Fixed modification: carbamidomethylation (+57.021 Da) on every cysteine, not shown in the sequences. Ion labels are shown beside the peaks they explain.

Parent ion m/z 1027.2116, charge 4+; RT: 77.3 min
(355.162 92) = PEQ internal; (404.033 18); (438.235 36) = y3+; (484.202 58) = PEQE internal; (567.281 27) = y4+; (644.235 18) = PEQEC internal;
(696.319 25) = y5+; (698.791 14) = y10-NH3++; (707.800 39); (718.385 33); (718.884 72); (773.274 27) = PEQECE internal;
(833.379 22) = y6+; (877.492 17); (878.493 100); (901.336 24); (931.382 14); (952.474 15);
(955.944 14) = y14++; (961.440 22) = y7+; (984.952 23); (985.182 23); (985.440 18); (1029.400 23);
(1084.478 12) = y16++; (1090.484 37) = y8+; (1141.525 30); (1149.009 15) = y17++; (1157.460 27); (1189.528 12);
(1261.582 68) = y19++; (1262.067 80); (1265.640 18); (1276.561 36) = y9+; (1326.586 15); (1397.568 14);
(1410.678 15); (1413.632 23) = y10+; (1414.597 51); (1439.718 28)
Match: GLPEQECEQQQKEPQEQELQQQHWEQHEEYQK (0.90)
Calculated monoisotopic mass: 4104.8144 Da | Error: +0.7 ppm | Bond coverage: 12 of 31 | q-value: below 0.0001 | Protein match: Involucrin (IVL, P07476) | Residues: 69-100 | Organism: Homo sapiens | Neutral mass: 4104.817 Da

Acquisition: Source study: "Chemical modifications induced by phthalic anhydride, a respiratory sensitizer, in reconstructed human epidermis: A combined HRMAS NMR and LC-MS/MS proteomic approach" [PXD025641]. The sample comes from Homo sapiens. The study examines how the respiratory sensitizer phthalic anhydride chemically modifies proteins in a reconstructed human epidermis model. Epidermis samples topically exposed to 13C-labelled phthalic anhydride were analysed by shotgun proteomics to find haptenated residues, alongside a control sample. The sample: material: reconstructed human epidermis; treatment: phthalic anhydride (13C). The sample was digested using trypsin. Instrument = Q Exactive HF.